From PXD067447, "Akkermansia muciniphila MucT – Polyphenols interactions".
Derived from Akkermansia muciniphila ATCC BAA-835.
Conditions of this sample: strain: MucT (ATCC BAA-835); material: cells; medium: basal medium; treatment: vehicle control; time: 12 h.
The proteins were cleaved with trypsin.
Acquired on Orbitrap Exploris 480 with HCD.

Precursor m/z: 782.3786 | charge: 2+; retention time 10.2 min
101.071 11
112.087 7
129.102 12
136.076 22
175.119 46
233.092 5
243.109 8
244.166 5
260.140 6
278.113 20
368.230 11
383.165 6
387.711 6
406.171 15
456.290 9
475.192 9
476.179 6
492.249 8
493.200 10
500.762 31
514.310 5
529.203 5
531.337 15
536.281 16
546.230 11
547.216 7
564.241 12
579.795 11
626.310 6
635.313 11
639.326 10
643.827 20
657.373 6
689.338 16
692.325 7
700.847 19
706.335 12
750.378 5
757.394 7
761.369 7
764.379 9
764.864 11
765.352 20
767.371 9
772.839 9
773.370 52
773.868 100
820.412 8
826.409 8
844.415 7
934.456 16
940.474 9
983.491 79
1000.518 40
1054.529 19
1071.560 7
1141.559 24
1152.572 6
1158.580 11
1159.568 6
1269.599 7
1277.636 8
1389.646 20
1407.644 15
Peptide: YNQSAPENESLRR
Confidence in the match: 0.99
PTMs: none; Matched intensity: 72%; Cleavages seen: 8 of 12; Source protein: Acetyltransferase (Amuc_0384, B2UNB1); Position in protein: 36-48; Measured neutral mass: 1562.743 Da
Peak annotations:
101.071	immonium Q
112.087	immonium R-NH3
136.076	immonium Y
175.119	y1
243.109	NQ internal
278.113	b2
387.711	y6++
406.171	b3
475.192	b4-H2O
476.179	b4-NH3
492.249	y8-NH3++
493.200	b4
500.762	y8++
514.310	y4-NH3
531.337	y4
536.281	y9++
546.230	b5-H2O
547.216	b5-NH3
564.241	b5
579.795	y10++
635.313	y11-NH3++
643.827	y11++
692.325	y12-NH3++
700.847	y12++
757.394	y6-NH3
773.370	precursor-H2O++
773.868	precursor-NH3++
983.491	y8-NH3
1000.518	y8
1054.529	y9-NH3
1071.560	y9
1141.559	y10-NH3
1158.580	y10
1269.599	y11-NH3
1389.646	b12